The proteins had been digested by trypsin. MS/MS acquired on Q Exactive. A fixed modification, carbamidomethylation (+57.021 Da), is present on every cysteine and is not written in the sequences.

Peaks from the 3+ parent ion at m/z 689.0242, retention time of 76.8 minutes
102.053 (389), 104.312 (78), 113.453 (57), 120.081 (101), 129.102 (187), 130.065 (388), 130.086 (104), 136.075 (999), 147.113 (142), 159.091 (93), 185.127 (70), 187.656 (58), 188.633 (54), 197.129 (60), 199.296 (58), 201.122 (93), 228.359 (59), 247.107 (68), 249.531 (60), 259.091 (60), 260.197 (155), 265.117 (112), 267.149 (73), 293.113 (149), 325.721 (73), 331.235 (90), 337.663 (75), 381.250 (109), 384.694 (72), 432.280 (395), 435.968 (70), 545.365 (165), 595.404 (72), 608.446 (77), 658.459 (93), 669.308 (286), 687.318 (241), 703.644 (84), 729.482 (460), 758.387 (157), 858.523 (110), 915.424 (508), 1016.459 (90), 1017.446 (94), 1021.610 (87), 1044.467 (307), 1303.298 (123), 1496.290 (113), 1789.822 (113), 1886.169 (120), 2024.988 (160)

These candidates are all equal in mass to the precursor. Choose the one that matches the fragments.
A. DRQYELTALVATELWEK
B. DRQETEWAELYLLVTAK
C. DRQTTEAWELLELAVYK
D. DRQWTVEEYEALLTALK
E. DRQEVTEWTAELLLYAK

The answer is DRQWTVEEYEALLTALK, option D.

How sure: confident
Marked peaks: {"y1": 147.113, "y2": 260.197, "y3": 331.235, "y4": 432.280, "y5": 545.365, "y6": 658.459, "y7": 729.482, "y8": 858.523, "y9": 1021.610, "b5": 687.318, "b7": 915.424, "b8": 1044.467, "y1-H2O": 129.102, "y1-NH3": 130.086, "b5-H2O": 669.308, "b6-H2O²⁺": 384.694, "internal AL": 185.127, "internal TV": 201.122, "internal EE": 259.091, "internal EY-CO": 265.117, "internal EY": 293.113, "E immonium": 102.053, "Y immonium": 136.075, "W immonium": 159.091}